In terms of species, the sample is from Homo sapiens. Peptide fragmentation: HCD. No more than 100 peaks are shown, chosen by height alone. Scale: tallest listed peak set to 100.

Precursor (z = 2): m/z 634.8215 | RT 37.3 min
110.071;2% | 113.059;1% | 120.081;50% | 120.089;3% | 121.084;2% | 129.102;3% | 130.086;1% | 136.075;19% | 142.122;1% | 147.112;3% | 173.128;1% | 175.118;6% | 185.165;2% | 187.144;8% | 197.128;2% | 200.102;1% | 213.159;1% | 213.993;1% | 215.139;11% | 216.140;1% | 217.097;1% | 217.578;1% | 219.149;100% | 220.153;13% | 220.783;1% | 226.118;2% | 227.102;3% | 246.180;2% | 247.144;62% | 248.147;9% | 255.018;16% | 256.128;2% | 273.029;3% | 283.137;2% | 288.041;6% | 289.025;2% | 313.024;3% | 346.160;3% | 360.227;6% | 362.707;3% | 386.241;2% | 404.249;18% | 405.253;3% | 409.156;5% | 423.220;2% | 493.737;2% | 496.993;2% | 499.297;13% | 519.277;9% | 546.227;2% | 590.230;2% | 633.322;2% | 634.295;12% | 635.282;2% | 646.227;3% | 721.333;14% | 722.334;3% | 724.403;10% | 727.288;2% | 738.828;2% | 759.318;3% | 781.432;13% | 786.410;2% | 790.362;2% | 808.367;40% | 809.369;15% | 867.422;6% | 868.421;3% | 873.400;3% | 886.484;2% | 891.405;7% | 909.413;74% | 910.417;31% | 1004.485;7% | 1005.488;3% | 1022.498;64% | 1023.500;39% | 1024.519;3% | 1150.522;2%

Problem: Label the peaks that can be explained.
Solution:
120.081  immonium F
121.084  immonium F 13C
129.102  y1-H2O
130.086  y1-NH3
147.112  y1
185.165  int(VI-CO)
187.144  int(IT-CO)
197.128  int(IT-H2O)
213.159  int(VI)
215.139  int(IT)
216.140  int(IT) 13C
219.149  a2
220.153  a2 13C
246.180  y2
247.144  b2
248.147  b2 13C
360.227  b3
386.241  y4-H2O
404.249  y4
405.253  y4 13C
519.277  y5
721.333  y7
722.334  y7 13C
790.362  y8-H2O
808.367  y8
809.369  y8 13C
891.405  y9-H2O
909.413  y9
910.417  y9 13C
1004.485  y10-H2O
1005.488  y10-H2O 13C
1022.498  y10
1023.500  y10 13C

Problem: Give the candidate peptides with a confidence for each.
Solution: FVITSSDDGTVK
How sure: 99%